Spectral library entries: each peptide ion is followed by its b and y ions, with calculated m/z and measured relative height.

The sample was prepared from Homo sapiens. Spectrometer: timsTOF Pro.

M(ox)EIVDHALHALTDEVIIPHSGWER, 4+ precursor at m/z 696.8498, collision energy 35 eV
[277.085:0.53] <b2>, [304.162:0.23] <y2>, [386.180:0.72] <y6++>, [390.169:0.45] <b3>, [406.684:0.37] <b7++>, [434.707:0.83] <y7++>,
[463.226:0.33] <b8++>, [489.238:0.34] <b4>, [490.241:0.38] <y3>, [491.249:0.47] <y8++>, [531.755:0.41] <b9++>, [547.262:1.00] <y4>,
[547.791:0.06] <y9++>, [567.274:0.32] <b10++>, [597.325:0.19] <y10++>, [604.265:0.31] <b5>, [623.816:0.33] <b11++>, [634.294:0.67] <y5>,
[661.846:0.50] <y11++>, [674.340:0.39] <b12++>, [731.853:0.51] <b13++>, [741.324:0.27] <b6>, [769.884:0.33] <y13++>, [771.353:0.31] <y6>,
[796.375:0.88] <b14++>, [812.361:0.21] <b7>, [826.426:0.07] <y14++>, [845.909:0.30] <b15++>, [868.406:0.99] <y7>, [925.445:0.90] <b8>,
[930.474:0.42] <y16++>, [981.490:0.68] <y8>, [1062.504:0.06] <b9>, [1091.064:0.20] <y19++>, [1094.574:0.06] <y9>, [1193.643:0.33] <y10>,
[1246.625:0.19] <b11>, [1254.653:0.19] <y22++>, [1322.685:0.20] <y11>, [1347.673:0.42] <b12>, [1462.699:0.06] <b13>

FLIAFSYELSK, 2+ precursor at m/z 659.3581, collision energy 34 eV
[261.160:1.00] <b2>, [347.229:0.52] <y3>, [445.281:0.71] <b4>, [476.271:0.51] <y4>, [592.349:0.87] <b5>, [639.335:0.61] <y5>,
[726.367:0.94] <y6>, [873.435:0.63] <y7>, [944.472:0.70] <y8>, [1057.556:0.56] <y9>, [1084.571:0.60] <b9>

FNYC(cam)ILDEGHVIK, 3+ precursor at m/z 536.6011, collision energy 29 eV
[260.197:0.22] <y2>, [262.119:0.56] <b2>, [359.265:0.49] <y3>, [399.211:0.60] <y7++>, [425.182:0.53] <b3>, [455.753:0.87] <y8++>,
[496.324:0.40] <y4>, [512.295:0.78] <y9++>, [553.346:0.35] <y5>, [585.213:0.36] <b4>, [592.311:1.00] <y10++>, [625.269:0.70] <b10++>,
[682.388:0.39] <y6>, [698.297:0.21] <b5>, [730.864:0.52] <y12++>, [731.345:1.00] <b12++>, [797.415:0.71] <y7>, [811.381:0.30] <b6>,
[910.499:0.35] <y8>, [926.408:0.17] <b7>, [1023.583:0.27] <y9>, [1183.614:0.27] <y10>

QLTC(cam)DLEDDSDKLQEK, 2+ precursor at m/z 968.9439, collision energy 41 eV
[343.198:0.85] <b3>, [503.228:0.67] <b4>, [517.298:0.29] <y4>, [645.393:1.00] <y5>, [847.452:0.13] <y7>, [860.382:0.12] <b7>,
[962.479:0.34] <y8>, [975.409:0.56] <b8>, [1206.548:0.51] <y10>, [1292.495:0.38] <b11>, [1319.633:0.31] <y11>, [1594.690:0.52] <y13>

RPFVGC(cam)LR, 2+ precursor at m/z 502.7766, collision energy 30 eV
[254.161:0.31] <b2>, [288.203:0.45] <y2>, [401.230:0.61] <b3>, [448.234:0.35] <y3>, [500.298:0.31] <b4>, [505.255:0.34] <y4>,
[557.319:0.42] <b5>, [604.324:0.43] <y5>, [717.350:0.43] <b6>, [751.392:0.85] <y6>, [830.434:0.34] <b7>, [848.445:1.00] <y7>